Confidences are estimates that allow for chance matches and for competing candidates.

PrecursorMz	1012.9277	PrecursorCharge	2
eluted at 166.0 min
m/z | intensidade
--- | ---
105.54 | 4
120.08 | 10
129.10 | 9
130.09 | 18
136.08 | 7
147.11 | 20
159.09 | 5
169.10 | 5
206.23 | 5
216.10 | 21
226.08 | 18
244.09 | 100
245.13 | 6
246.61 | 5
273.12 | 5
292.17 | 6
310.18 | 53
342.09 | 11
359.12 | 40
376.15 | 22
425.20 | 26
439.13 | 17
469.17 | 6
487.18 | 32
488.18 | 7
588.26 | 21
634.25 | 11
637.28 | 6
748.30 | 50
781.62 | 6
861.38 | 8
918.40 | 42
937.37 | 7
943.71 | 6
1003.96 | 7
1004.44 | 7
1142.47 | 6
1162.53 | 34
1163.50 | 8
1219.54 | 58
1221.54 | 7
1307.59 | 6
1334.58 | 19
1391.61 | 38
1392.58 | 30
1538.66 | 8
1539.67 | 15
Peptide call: NEDQFGN[+0.9840]GPFGLC[+57.0215]YDYK
Confidence: 0.99
Modified residues: deamidation on N7 and carbamidomethylation on C13
Cleavages seen: 14 of 16
Protein: Mucin-2 (MUC2, Q02817)
Location: 1367-1383
Taxon: Homo sapiens
Observed mass: 2023.841 Da
Order taken from the database: N1-E2, P9-F10
Peaks accounted for: 147.11 -> y1 | 310.18 -> y2 | 425.20 -> y3 | 588.26 -> y4 | 748.30 -> y5 | 861.38 -> y6 | 918.40 -> y7 | 1162.53 -> y9 | 1219.54 -> y10 | 1334.58 -> y11 | 1391.61 -> y12 | 1538.66 -> y13 | 244.09 -> b2 | 359.12 -> b3 | 487.18 -> b4 | 634.25 -> b5 | 129.10 -> y1-H2O | 130.09 -> y1-NH3 | 292.17 -> y2-H2O | 226.08 -> b2-H2O | 342.09 -> b3-NH3 | 469.17 -> b4-H2O | 216.10 -> a2 | 245.13 -> internal PF | 439.13 -> internal C[+57.0215]YD | 120.08 -> immonium F | 136.08 -> immonium Y

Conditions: Taxonomy: Homo sapiens. Sample conditions: material: colorectal tissue, microdissected cells (FFPE); clinical group: adenoma. Peptides were produced with trypsin as the protease. Method used for fragmentation: HCD.